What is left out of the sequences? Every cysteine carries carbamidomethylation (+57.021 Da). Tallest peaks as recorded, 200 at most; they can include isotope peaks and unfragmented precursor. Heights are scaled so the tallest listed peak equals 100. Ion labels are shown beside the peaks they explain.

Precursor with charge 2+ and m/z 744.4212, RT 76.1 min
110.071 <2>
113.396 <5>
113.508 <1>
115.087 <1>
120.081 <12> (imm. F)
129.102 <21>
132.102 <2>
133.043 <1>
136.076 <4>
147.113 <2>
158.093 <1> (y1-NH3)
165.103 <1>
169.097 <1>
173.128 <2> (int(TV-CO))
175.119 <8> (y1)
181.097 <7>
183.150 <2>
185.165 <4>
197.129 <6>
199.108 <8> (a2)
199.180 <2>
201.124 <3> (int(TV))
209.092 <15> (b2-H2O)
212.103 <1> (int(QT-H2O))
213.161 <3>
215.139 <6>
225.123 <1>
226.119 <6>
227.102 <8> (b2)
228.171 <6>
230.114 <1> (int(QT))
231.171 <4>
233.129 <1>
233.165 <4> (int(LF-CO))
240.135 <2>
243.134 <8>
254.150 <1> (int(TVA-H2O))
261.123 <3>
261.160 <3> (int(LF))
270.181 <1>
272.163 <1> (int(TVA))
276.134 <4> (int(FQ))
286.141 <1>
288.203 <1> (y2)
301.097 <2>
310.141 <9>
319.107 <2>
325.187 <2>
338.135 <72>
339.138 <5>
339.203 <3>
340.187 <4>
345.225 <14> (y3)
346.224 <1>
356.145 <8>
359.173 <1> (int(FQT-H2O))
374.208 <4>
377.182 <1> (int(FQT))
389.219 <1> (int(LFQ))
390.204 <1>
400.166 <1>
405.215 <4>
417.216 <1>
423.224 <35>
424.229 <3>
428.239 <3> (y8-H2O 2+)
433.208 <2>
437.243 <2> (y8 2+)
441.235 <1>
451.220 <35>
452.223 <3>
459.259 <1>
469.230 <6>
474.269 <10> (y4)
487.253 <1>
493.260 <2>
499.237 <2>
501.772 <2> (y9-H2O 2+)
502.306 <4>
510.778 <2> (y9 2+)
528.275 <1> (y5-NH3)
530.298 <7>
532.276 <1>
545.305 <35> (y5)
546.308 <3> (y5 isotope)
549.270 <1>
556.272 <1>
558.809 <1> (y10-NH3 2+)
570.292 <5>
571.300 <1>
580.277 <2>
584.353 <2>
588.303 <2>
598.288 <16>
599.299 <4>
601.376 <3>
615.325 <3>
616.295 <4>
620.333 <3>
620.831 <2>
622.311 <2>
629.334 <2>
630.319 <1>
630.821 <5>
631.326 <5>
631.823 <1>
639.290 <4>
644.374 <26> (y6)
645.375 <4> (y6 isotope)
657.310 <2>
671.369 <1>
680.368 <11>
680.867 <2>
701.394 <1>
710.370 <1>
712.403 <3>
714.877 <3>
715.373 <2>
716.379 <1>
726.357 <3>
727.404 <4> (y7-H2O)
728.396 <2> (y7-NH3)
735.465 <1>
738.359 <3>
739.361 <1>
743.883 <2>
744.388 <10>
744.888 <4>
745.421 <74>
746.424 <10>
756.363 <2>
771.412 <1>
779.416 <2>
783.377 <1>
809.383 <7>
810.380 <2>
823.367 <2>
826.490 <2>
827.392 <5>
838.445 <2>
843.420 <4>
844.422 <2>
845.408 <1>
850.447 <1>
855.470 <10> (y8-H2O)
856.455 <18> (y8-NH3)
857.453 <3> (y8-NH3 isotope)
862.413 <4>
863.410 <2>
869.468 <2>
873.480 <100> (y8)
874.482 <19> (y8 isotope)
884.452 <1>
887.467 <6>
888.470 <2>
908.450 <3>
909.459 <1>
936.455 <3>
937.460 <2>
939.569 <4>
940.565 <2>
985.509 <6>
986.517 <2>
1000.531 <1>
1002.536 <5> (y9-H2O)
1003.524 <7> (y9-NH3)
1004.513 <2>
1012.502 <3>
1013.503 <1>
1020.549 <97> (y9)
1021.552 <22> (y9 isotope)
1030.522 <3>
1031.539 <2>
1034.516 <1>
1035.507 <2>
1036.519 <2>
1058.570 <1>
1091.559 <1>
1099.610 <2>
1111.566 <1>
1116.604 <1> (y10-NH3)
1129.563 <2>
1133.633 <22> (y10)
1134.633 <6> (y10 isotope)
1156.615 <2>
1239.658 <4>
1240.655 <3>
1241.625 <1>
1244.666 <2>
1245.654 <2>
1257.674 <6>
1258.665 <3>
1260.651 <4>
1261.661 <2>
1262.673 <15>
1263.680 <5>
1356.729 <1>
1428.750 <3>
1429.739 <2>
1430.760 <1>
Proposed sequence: EPKLFQTVAEGLR
Probability: 0.90
Mods: none
Theoretical neutral mass: 1486.8144 Da
Mass error: +9.0 ppm
Intensity explained: 42%
Bond coverage: 10 of 12
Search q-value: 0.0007
From protein: EH domain-containing protein 1 (Ehd1, Q3TIT3)
Residues: 14-26
Species: Mus musculus
Precursor neutral mass: 1486.828 Da
Order not fixed by the main ion series: E1-P2, Q6-T7

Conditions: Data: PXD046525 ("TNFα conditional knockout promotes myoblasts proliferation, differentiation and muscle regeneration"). Sample origin: Mus musculus. Recorded for this sample: material: primary myoblasts; genotype: floxed control (Tnf flox); time: 2 days differentiation; extract: nuclear protein fraction. Peptides were generated by digestion with trypsin. Fragmentation by HCD; spectra measured on Orbitrap Exploris 480.